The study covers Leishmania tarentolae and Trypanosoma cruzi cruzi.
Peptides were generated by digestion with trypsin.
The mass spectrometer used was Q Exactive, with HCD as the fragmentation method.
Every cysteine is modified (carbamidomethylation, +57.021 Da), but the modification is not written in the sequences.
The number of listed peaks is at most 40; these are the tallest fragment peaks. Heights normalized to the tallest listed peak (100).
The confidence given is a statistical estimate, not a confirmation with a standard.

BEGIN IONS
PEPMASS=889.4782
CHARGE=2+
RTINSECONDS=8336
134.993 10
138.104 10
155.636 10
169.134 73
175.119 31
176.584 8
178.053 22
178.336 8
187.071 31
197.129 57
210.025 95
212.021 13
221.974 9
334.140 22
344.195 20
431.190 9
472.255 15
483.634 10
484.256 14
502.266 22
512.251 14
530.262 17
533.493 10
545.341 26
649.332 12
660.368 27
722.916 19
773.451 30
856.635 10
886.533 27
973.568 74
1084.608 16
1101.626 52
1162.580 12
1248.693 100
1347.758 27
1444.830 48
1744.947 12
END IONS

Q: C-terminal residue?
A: Residue: arginine (R).

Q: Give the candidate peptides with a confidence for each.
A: EGFPVFQSILDELKR, 99%

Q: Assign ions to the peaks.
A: 175.119 = y_1, 545.341 = y_4, 660.368 = y_5, 773.451 = y_6, 886.533 = y_7, 973.568 = y_8, 1101.626 = y_9, 1248.693 = y_10, 1347.758 = y_11, 1444.830 = y_12, 722.916 = y_12(2+), 187.071 = b_2, 334.140 = b_3, 431.190 = b_4, 530.262 = b_5, 1084.608 = y_9-NH3, 512.251 = b_5-H2O, 502.266 = a_5, 169.134 = PV-CO internal, 197.129 = PV internal, 344.195 = FPV internal, 472.255 = PVFQ internal

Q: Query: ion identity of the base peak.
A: The peak at m/z 1248.693 comes from y_10, that is, the last 10 residues (FQSILDELKR), charge 1+.

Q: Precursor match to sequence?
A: Computed m/z 889.4778, giving +0.5 ppm error.